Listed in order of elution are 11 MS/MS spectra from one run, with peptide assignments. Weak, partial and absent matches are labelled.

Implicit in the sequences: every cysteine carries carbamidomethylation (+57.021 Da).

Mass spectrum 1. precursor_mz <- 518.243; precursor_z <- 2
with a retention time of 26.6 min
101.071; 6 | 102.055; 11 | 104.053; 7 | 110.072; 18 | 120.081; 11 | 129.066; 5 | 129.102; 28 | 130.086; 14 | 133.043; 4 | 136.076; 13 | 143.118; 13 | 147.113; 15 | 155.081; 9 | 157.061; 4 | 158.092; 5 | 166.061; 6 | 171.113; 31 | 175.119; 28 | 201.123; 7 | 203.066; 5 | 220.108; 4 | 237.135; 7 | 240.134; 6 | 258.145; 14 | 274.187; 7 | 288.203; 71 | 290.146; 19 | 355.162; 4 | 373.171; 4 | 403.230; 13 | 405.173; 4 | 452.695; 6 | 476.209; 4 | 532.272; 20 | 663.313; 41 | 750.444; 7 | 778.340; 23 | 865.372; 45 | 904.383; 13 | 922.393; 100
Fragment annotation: 922.39 is y8, 288.20 is y2, 865.37 is y7, 663.31 is y5, 171.11 is b2, 175.12 is y1, 778.34 is y6, 532.27 is y4, 258.15 is b3, 904.38 is y8-H2O, 143.12 is a2, 403.23 is y3, 102.06 is Imm-E, 104.05 is Imm-M, 452.70 is y8-H2O^2, 240.13 is b3-H2O, 203.07 is internal SD, 158.09 is y1-NH3, 373.17 is b4, 355.16 is b4-H2O
Proposed peptide: LGSDMEDLR
Estimated probability: 0.99
Modifications: none
Calculated mass: 1034.4703 Da
Explained intensity: 71%
Stretches of unproven order: none

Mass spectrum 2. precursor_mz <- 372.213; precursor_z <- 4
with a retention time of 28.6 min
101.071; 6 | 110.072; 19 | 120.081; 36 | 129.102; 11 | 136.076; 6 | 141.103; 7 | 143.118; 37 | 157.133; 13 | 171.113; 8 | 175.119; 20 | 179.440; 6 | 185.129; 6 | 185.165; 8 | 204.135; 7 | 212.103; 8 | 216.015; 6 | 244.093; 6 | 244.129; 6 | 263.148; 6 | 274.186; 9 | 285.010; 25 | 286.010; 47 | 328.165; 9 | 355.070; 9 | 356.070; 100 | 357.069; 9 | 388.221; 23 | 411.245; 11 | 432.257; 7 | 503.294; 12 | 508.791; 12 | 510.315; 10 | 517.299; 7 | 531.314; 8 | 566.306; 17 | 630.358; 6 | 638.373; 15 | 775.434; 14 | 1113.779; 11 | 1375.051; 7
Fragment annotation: 388.22 is y6^2, 175.12 is y1, 110.07 is Imm-H, 566.31 is y10^2, 638.37 is y5, 775.43 is y6, 157.13 is a2, 508.79 is y9^2, 411.25 is y3, 510.32 is y4, 274.19 is y2, 101.07 is Imm-Q, 185.13 is b2, 244.09 is internal DAG
Proposed peptide: LAGLDAGLHQVHVR
Estimated probability: 0.99
Modifications: none
Calculated mass: 1484.8212 Da
Explained intensity: 31%
Stretches of unproven order: L1-A2, G3-L4, A6-L8

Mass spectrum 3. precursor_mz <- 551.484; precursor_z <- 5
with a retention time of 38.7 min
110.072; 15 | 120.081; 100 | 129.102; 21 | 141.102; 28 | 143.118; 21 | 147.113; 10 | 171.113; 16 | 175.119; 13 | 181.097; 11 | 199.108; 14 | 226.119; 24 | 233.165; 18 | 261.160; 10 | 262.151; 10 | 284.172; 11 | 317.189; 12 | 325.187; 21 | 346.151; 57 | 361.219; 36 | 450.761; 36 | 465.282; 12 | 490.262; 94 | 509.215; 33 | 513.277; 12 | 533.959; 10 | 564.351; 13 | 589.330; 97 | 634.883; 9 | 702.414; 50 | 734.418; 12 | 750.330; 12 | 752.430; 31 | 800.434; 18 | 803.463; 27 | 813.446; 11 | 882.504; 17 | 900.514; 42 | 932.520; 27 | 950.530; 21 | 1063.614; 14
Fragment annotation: 120.08 is Imm-F, 129.10 is y1-H2O, 800.43 is y14^2, 233.17 is a2, 110.07 is Imm-H, 750.33 is b7, 284.17 is y2, 261.16 is b2, 533.96 is y14^3, 147.11 is y1, 634.88 is y11^2
Proposed peptide: IFTSDADFSGITDDHKLAVSHVIHK
Estimated probability: 0.90
Modifications: none
Calculated mass: 2752.3820 Da
Explained intensity: 22%
Stretches of unproven order: I1-F2, T3-D7, F8-I11, T12-D14, H15-I23

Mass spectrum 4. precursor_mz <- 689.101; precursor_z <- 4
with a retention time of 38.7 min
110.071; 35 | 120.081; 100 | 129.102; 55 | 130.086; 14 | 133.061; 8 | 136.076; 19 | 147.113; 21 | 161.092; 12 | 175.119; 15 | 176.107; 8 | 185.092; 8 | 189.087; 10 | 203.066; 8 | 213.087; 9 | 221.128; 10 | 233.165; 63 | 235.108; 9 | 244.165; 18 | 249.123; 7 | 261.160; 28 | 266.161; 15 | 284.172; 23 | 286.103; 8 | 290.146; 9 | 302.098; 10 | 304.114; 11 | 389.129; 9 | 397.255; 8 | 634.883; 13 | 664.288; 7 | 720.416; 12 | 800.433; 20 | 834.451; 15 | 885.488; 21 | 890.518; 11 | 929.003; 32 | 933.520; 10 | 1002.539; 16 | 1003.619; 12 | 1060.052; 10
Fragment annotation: 120.08 is Imm-F, 233.17 is a2, 129.10 is y1-H2O, 110.07 is Imm-H, 929.00 is y17^2, 261.16 is b2, 284.17 is y2, 885.49 is y16^2, 147.11 is y1, 800.43 is y14^2, 1002.54 is y18^2, 266.16 is y2-H2O, 130.09 is y1-NH3, 634.88 is y11^2, 161.09 is internal TS-CO, 720.42 is y6, 304.11 is internal TSD, 890.52 is y8, 221.13 is internal FT-CO, 1060.05 is y19^2, 302.10 is internal DAD, 189.09 is internal TS, 389.13 is internal SDAD, 235.11 is internal FS, 286.10 is internal TSD-H2O, 397.26 is y3, 203.07 is internal SD, 249.12 is internal FT
Proposed peptide: IFTSDADFSGITDDHKLAVSHVIHK
Estimated probability: 0.99
Modifications: none
Calculated mass: 2752.3820 Da
Explained intensity: 81%
Stretches of unproven order: I1-F2, T3-A6, G10-I11, T12-D14, H15-L17, A18-V19, S20-V22

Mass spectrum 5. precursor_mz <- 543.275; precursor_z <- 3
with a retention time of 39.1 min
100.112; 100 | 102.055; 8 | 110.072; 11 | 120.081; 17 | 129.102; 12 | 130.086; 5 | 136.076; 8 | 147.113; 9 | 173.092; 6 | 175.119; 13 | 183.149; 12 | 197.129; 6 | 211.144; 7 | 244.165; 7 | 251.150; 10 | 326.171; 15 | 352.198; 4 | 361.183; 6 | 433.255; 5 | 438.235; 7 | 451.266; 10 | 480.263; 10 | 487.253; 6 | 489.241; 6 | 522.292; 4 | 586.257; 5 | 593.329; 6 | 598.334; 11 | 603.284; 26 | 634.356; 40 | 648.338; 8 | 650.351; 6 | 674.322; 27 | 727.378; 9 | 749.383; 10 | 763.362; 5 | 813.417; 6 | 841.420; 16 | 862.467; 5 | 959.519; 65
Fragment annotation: 674.32 is y6, 603.28 is y5, 120.08 is Imm-F, 841.42 is b7, 175.12 is y1, 598.33 is b5, 110.07 is Imm-H, 451.27 is b4, 251.15 is b2, 727.38 is b6, 102.06 is Imm-E, 489.24 is y4, 361.18 is y3, 586.26 is y5-NH3, 433.26 is b4-H2O, 352.20 is b3
Proposed peptide: HLTVFENLANQADR
Estimated probability: 0.99
Modifications: none
Calculated mass: 1626.8114 Da
Explained intensity: 34%
Stretches of unproven order: H1-L2, A12-D13

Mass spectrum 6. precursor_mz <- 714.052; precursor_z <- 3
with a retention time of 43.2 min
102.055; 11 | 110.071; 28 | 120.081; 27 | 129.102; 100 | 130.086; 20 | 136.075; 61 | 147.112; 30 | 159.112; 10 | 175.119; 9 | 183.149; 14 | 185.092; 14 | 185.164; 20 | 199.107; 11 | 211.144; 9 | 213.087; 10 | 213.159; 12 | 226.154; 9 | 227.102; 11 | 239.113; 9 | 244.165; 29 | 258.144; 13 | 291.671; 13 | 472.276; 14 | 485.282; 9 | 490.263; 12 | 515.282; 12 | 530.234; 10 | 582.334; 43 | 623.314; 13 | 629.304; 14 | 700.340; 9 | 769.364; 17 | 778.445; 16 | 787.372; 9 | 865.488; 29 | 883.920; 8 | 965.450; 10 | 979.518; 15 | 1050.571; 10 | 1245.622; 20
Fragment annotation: 129.10 is y1-H2O, 147.11 is y1, 110.07 is Imm-H, 130.09 is y1-NH3, 778.45 is b7, 979.52 is y9, 623.31 is y6-NH3, 490.26 is y9^2, 102.06 is Imm-E
Proposed peptide: TLLHLEAPAAGSPLEHAGLDK
Estimated probability: 0.60
Alternatives: none of these, 0.40

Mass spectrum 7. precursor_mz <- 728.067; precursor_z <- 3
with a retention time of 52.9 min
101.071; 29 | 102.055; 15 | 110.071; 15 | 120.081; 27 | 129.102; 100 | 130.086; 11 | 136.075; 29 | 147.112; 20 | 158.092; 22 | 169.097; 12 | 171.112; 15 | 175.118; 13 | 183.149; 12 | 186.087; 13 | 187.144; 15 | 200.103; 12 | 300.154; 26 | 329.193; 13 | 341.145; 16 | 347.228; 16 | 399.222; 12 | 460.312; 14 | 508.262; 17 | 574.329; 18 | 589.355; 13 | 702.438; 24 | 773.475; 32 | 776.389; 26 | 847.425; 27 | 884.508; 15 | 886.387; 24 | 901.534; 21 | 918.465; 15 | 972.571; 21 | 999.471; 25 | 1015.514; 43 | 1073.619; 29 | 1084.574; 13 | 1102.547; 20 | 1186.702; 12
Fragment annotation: 1015.51 is y10, 101.07 is Imm-Q, 847.43 is y8, 776.39 is y7, 300.15 is b3, 158.09 is y1-NH3, 1102.55 is y11, 574.33 is y5, 508.26 is y10^2, 102.06 is Imm-E, 171.11 is b2, 918.47 is y9, 175.12 is y1, 399.22 is b4
Proposed peptide: LGEVPITVTAVSPAASDAVTQR
Estimated probability: 0.90
Modifications: none
Calculated mass: 2181.1641 Da
Explained intensity: 35%
Stretches of unproven order: L1-G2, P5-V11, S16-D17, A18-Q21
Another precursor seems to contribute: NAQGEEKEILTAQALELSLK/3 at m/z 729.06, with 147.11 is y1, 186.09 is b2, 347.23 is y3, 460.31 is y4, 589.36 is y5, 702.44 is y6, 773.48 is y7, 886.39 is b8, 901.53 is y8, 972.57 is y9, 999.47 is b9, 1073.62 is y10, 1186.70 is y11

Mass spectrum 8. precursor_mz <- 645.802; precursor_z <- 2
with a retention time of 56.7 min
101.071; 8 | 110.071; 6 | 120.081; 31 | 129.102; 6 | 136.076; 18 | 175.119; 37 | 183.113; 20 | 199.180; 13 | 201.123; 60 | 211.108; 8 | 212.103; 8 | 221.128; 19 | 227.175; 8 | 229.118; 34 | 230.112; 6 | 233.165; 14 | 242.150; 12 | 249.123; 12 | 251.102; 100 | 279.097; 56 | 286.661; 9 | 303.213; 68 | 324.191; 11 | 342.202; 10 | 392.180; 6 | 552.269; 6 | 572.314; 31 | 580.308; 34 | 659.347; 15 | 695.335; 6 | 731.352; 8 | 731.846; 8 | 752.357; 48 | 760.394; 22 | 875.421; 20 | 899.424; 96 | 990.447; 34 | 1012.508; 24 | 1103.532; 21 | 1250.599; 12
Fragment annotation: 251.10 is a2, 899.42 is y7, 279.10 is b2, 752.36 is y6, 175.12 is y1, 580.31 is y4, 120.08 is Imm-F, 1012.51 is y8, 136.08 is Imm-Y, 392.18 is b3, 695.34 is y5
Proposed peptide: DYIFGDYIER
Estimated probability: 0.99
Modifications: none
Calculated mass: 1289.5928 Da
Explained intensity: 48%
Stretches of unproven order: D1-Y2, Y7-E9

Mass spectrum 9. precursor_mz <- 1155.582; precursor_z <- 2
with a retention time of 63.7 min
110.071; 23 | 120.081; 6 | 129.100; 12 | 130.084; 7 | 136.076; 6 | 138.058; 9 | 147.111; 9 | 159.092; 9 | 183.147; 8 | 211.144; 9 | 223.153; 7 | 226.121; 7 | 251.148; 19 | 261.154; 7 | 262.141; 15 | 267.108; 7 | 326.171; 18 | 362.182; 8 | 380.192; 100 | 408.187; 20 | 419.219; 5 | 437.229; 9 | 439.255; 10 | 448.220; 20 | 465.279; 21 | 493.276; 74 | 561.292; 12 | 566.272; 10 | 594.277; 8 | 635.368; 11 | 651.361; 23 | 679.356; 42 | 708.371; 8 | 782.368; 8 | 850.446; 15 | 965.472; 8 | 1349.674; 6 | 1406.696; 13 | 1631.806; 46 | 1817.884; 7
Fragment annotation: 380.19 is b3, 493.28 is b4, 1631.81 is y15, 679.36 is b5, 110.07 is Imm-H, 651.36 is a5, 465.28 is a4, 448.22 is y3, 251.15 is internal HL, 850.45 is y7, 262.14 is y2, 1406.70 is y13, 566.27 is internal EHLW, 437.23 is internal HLW, 147.11 is y1, 159.09 is Imm-W, 708.37 is y5, 362.18 is b3-H2O, 965.47 is y8, 1817.88 is y16, 130.08 is y1-NH3, 267.11 is internal EH, 120.08 is Imm-F, 1349.67 is y12
Proposed peptide: IEHLWPQGPSTVDAAFLWDK
Estimated probability: 0.99
Modifications: none
Calculated mass: 2309.1481 Da
Explained intensity: 76%
Stretches of unproven order: I1-H3, P6-Q7, P9-V12, F16-L17

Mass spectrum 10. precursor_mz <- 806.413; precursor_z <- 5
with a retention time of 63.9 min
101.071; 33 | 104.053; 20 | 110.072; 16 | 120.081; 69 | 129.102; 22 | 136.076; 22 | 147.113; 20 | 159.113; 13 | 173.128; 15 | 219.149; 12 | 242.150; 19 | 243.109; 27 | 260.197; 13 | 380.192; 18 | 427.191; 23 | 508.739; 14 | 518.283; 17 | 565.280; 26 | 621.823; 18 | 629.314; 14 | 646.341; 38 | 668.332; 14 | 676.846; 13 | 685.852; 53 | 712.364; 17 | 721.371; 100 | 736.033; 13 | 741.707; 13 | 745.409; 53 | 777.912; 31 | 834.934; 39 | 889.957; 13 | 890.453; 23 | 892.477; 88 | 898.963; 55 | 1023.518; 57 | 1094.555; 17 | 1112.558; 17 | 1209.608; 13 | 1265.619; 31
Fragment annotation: 721.37 is b12^2, 892.48 is y7, 120.08 is Imm-F, 1023.52 is y8, 898.96 is b15^2, 685.85 is b11^2, 745.41 is y6, 834.93 is b14^2, 646.34 is y5, 101.07 is Imm-Q, 777.91 is b13^2, 1265.62 is y11, 243.11 is internal NQ, 565.28 is b9^2, 427.19 is internal NQPS, 890.45 is b15-NH3^2, 129.10 is y1-H2O, 147.11 is y1, 104.05 is Imm-M, 242.15 is internal LQ, 621.82 is b10^2, 380.19 is b3, 1094.56 is y9, 518.28 is y4, 712.36 is b12-H2O^2, 110.07 is Imm-H, 508.74 is b8^2, 668.33 is internal PSNQLQ, 629.31 is y5-NH3, 260.20 is y2, 741.71 is b19^3, 676.85 is b11-H2O^2, 889.96 is b15-H2O^2
Proposed peptide: EIHHSFQHLLQALNQPSNQLQLSVGNAMFVQEELK
Estimated probability: 0.99
Modifications: none
Calculated mass: 4027.0374 Da
Explained intensity: 91%
Stretches of unproven order: E1-H3, H4-H8, P16-Q19, L20-V24, G25-N26

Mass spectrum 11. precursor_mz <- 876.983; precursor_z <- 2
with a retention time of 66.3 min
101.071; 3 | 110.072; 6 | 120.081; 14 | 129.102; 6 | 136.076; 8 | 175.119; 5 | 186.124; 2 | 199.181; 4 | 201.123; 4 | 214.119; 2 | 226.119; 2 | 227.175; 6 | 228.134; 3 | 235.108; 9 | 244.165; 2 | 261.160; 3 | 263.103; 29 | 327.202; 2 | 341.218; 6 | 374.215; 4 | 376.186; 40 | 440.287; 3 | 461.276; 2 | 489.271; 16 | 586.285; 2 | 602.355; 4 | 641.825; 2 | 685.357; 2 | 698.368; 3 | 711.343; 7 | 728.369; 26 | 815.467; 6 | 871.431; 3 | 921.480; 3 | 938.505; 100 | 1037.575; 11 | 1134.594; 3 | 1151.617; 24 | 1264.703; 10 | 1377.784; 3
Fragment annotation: 938.51 is y8, 376.19 is b3, 263.10 is b2, 728.37 is y6, 1151.62 is y10, 489.27 is b4, 120.08 is Imm-F, 1037.58 is y9, 1264.70 is y11, 235.11 is a2, 711.34 is y6-NH3, 341.22 is internal LLN, 815.47 is b7, 227.18 is internal IL, 175.12 is y1, 602.36 is b5, 199.18 is internal IL-CO, 374.22 is y3, 1377.78 is y12, 101.07 is Imm-Q, 228.13 is internal LN, 921.48 is y8-NH3, 440.29 is internal LLNV, 261.16 is internal FI, 1134.59 is y10-NH3, 461.28 is a4, 327.20 is internal LNV, 226.12 is internal PQ, 186.12 is internal NV-CO, 214.12 is internal NV
Proposed peptide: DFILLNVPIPQEQAR
Estimated probability: 0.99
Modifications: none
Calculated mass: 1751.9570 Da
Explained intensity: 90%
Stretches of unproven order: D1-F2, P8-I9, P10-E12, Q13-A14

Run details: Peptides were generated by digestion with trypsin. The instrument was Q Exactive HF-X.